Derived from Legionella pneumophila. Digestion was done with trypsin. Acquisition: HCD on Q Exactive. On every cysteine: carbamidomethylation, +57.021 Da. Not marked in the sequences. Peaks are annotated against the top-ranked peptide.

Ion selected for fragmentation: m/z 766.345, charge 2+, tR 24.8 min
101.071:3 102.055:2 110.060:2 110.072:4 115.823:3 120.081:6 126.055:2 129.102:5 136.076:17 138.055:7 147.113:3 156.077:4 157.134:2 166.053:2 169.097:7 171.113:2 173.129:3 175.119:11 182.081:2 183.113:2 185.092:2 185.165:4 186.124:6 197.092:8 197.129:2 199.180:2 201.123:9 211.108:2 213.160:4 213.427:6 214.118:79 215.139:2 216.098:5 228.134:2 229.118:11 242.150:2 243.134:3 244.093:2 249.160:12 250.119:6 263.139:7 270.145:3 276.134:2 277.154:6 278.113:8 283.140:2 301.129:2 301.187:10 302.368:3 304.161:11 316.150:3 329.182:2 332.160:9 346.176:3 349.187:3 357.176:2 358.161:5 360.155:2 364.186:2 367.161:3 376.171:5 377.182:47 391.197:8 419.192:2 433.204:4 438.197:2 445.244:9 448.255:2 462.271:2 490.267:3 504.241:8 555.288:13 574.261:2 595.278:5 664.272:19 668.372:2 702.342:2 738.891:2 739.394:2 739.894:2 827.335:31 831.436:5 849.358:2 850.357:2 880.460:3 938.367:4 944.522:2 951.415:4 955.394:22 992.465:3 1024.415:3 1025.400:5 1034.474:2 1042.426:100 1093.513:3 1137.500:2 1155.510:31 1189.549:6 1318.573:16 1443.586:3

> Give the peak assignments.
175.119 = y1+ | 304.161 = y2+ | 433.204 = y3+ | 504.241 = y4+ | 664.272 = y5+ | 827.335 = y6+ | 955.394 = y7+ | 1042.426 = y8+ | 1155.510 = y9+ | 1318.573 = y10+ | 214.118 = b2+ | 377.182 = b3+ | 490.267 = b4+ | 938.367 = y7-NH3+ | 1024.415 = y8-H2O+ | 1025.400 = y8-NH3+ | 1137.500 = y9-H2O+ | 197.092 = b2-NH3+ | 360.155 = b3-NH3+ | 186.124 = a2+ | 349.187 = a3+ | 462.271 = a4+ | 173.129 = internal-LS-CO | 183.113 = internal-LS-H2O | 201.123 = internal-LS | 216.098 = internal-SQ | 249.160 = internal-YL-CO | 250.119 = internal-NY-CO | 277.154 = internal-YL | 278.113 = internal-NY | 329.182 = internal-LSQ | 346.176 = internal-YLS-H2O | 364.186 = internal-YLS | 391.197 = internal-NYL | 101.071 = Imm-Q | 102.055 = Imm-E | 136.076 = Imm-Y

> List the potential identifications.
- VNYLSQYCAEER: 99%

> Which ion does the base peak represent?
m/z 1042.426 is due to y8+, that is, the last 8 residues (SQYCAEER), charge 1+.